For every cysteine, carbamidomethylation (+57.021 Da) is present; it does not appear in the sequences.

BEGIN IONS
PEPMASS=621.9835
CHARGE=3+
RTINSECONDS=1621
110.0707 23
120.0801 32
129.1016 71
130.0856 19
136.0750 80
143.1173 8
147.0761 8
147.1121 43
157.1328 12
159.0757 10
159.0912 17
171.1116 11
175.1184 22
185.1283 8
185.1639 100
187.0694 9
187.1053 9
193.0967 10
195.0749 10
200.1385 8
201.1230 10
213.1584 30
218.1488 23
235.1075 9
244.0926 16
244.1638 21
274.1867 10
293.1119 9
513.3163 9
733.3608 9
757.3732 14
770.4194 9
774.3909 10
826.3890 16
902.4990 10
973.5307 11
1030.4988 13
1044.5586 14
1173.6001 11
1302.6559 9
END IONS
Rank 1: IVDAYEEAAKQDELAAK
Chance of being right: 0.99
Theoretical neutral mass: 1862.9262 Da; Matched intensity: 73%; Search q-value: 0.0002; Measured neutral mass: 1862.929 Da; Residues the ladder does not order: I1-V2, D3-A4, Q11-A15
Fragment ions:
- y1-H2O+, 129.1016
- y1-NH3+, 130.0856
- imm. Y, 136.0750
- y1+, 147.1121
- int(LA-CO), 157.1328
- int(DA-CO), 159.0757
- int(LA), 185.1283
- a2+, 185.1639
- int(DA), 187.0694
- y2-H2O+, 200.1385
- y2-NH3+, 201.1230
- b2+, 213.1584
- y2+, 218.1488
- int(AY), 235.1075
- int(QD), 244.0926
- int(YE), 293.1119
- y13++, 733.3608
- y7-NH3+, 757.3732
- y7+, 774.3909
- y15++, 826.3890
- y8+, 902.4990
- y9+, 973.5307
- y10+, 1044.5586
- y11+, 1173.6001
- y12+, 1302.6559

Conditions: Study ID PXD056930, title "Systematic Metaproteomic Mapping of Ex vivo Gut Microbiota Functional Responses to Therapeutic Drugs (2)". The sample: organism: human gut metagenome; material: feces (ex vivo cultured gut microbiota). Digest: trypsin. Instrument used: Orbitrap Exploris 480. Fragmentation used: HCD.